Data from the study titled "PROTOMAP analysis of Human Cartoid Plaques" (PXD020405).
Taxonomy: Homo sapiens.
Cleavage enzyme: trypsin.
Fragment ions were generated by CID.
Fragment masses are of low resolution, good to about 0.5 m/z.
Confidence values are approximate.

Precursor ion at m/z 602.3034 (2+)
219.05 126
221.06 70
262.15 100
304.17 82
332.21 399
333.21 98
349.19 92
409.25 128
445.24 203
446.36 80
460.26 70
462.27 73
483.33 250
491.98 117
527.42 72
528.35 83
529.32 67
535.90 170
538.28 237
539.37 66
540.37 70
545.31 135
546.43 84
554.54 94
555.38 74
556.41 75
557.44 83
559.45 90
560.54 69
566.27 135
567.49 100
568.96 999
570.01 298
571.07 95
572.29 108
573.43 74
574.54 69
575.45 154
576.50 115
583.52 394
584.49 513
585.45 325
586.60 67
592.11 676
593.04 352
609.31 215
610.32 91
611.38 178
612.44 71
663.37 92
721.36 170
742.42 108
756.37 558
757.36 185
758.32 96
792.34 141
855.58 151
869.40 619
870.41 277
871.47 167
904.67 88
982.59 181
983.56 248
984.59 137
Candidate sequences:
1) LVQAAQMLQSD (confidence 99%)
Mods: none | Molecular formula: C50H86N14O18S | Precursor error: -3.5 ppm | Matched intensity: 17% | Backbone bonds with an ion: 6 of 10 | From protein: Vinculin (VCL, P18206) | Protein positions: 88-98 | Species: Homo sapiens | Termini: one end was not made by the enzyme
Fragment assignments: 221.06 = y2 | 349.19 = y3 | 462.27 = y4 | 721.36 = y6 | 792.34 = y7 | 483.33 = b5 | 611.38 = b6 | 742.42 = b7 | 855.58 = b8 | 983.56 = b9 | 445.24 = y4-NH3 | 446.36 = y4-NH3 M+1 | 612.44 = b6 M+1 | 984.59 = b9 M+1